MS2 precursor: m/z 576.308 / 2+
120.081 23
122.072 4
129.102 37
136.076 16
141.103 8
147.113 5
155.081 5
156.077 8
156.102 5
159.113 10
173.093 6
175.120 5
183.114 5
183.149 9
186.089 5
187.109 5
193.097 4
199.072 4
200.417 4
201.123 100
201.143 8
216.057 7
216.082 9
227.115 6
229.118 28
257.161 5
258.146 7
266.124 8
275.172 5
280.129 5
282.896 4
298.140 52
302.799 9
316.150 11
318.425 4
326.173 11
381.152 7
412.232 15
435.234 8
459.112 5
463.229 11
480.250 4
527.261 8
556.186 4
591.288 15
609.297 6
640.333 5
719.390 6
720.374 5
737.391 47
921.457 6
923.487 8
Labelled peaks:
m/z 129.102: y1-H2O
m/z 147.113: y1
m/z 159.113: internal-SV-CO
m/z 187.109: internal-SV
m/z 201.123: a2
m/z 229.118: b2
m/z 257.161: y2-H2O
m/z 258.146: y2-NH3
m/z 266.124: internal-HQ
m/z 275.172: y2
m/z 298.140: b3-H2O
m/z 316.150: b3
m/z 326.173: internal-PLD
m/z 381.152: internal-DHQ
m/z 412.232: y3
m/z 463.229: internal-PLDH
m/z 527.261: y4
m/z 591.288: internal-PLDHQ
m/z 640.333: y5
m/z 719.390: y6-H2O
m/z 720.374: y6-NH3
m/z 737.391: y6
m/z 923.487: y8
Best hit: DISVPLDHQK
How sure: almost certain, 99%
Other candidates: none found
Molecular formula: C50H82N14O17; Monoisotopic mass: 1150.5982 Da; Intensity explained: 68%; Backbone bonds with an ion: 8 of 9; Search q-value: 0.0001

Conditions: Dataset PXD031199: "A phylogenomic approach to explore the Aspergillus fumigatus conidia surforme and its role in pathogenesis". Conditions of this sample: material: conidial surface peptides (trypsin shaving); medium: potato dextrose agar. Digestion protease: trypsin. Data acquired on Q Exactive HF.